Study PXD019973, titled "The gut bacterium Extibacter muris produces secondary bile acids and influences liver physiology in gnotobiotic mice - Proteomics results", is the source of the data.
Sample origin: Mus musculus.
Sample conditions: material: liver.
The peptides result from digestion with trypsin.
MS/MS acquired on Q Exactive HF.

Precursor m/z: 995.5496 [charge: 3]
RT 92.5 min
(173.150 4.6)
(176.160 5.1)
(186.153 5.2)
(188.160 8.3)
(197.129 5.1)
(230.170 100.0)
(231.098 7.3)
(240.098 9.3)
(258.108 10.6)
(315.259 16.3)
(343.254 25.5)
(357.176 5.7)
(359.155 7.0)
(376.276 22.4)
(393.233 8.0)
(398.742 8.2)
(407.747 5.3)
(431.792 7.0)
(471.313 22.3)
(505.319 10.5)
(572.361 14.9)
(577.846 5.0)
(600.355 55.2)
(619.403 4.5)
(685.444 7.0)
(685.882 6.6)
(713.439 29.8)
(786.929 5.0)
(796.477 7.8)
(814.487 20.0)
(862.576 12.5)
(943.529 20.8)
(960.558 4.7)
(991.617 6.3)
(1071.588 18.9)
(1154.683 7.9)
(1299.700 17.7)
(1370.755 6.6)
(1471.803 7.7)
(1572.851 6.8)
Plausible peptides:
* (+229.16)-IQEITEQLDITTSEYEK(+229.16)EK(+229.16)	99%
Molecular formula: C123[13C]12H221N26[15N]3O45; Calculated monoisotopic mass: 2983.6210 Da; Error: +2.0 ppm; Backbone bonds with an ion: 16 of 18; Source protein: 60 kDa heat shock protein, mitochondrial (Hspd1, P63038); Protein's organism: Mus musculus; Neutral mass: 2983.627 Da; Stretches of unproven order: L8-D9, S13-E14
Interpreted peaks:
(173.150 4.6) (unknown)
(176.160 5.1) (unknown)
(186.153 5.2) (unknown)
(188.160 8.3) (unknown)
(197.129 5.1) (unknown)
(230.170 100.0) (whole tag)
(231.098 7.3) (TE internal)
(240.098 9.3) (QE-18 internal)
(258.108 10.6) (QE internal)
(315.259 16.3) (a1)
(343.254 25.5) (b1)
(357.176 5.7) (QLD internal)
(359.155 7.0) (TEQ internal)
(376.276 22.4) (y1)
(393.233 8.0) (unknown)
(398.742 8.2) (unknown)
(407.747 5.3) (unknown)
(431.792 7.0) (y3^2)
(471.313 22.3) (b2)
(505.319 10.5) (y2)
(572.361 14.9) (a3)
(577.846 5.0) (y5^2)
(600.355 55.2) (b3)
(619.403 4.5) (unknown)
(685.444 7.0) (a4)
(685.882 6.6) (y7^2)
(713.439 29.8) (b4)
(786.929 5.0) (y9^2)
(796.477 7.8) (b5-18)
(814.487 20.0) (b5)
(862.576 12.5) (y3)
(943.529 20.8) (b6)
(960.558 4.7) (unknown)
(991.617 6.3) (y4)
(1071.588 18.9) (b7)
(1154.683 7.9) (y5)
(1299.700 17.7) (b9)
(1370.755 6.6) (y7)
(1471.803 7.7) (y8)
(1572.851 6.8) (y9)